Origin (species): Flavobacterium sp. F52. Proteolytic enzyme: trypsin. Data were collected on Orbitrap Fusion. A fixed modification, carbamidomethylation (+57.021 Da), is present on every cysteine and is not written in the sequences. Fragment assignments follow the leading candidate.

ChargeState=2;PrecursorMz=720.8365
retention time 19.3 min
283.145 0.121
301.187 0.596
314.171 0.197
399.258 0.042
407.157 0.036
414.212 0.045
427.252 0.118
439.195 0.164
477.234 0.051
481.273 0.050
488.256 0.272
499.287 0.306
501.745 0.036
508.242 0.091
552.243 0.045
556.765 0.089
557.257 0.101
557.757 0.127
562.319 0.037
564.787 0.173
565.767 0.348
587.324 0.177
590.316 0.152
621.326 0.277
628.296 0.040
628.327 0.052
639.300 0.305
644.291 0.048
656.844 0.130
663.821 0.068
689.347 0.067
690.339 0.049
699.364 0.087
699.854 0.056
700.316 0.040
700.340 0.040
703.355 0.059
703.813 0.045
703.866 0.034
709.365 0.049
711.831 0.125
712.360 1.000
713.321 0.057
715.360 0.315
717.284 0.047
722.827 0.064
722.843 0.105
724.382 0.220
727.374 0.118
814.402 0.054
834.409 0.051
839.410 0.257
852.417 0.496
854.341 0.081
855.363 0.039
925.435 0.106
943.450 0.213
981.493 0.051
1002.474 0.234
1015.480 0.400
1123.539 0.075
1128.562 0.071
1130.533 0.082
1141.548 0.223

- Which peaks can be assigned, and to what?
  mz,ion
283.145,a2
407.157,internal-QYD
414.212,y4-NH3
439.195,b3
488.256,y5
501.745,y9(2+)
556.765,y10-H2O(2+)
557.257,y10-NH3(2+)
557.757,y10-NH3(2+) M+1
565.767,y10(2+)
587.324,y6
639.300,y11(2+)
711.831,p-H2O(2+)
717.284,b5
724.382,y7
839.410,y8
854.341,b6
1002.474,y9
1130.533,y10

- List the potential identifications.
  YFQYDHVGQGAR - 99%

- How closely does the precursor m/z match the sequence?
  The computed m/z is 720.8364; the error is therefore +0.2 ppm.

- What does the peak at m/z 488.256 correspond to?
  The m/z 488.256 peak is y5, meaning the last 5 residues (GQGAR), charge 1+.

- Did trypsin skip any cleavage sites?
  Missed sites: 0.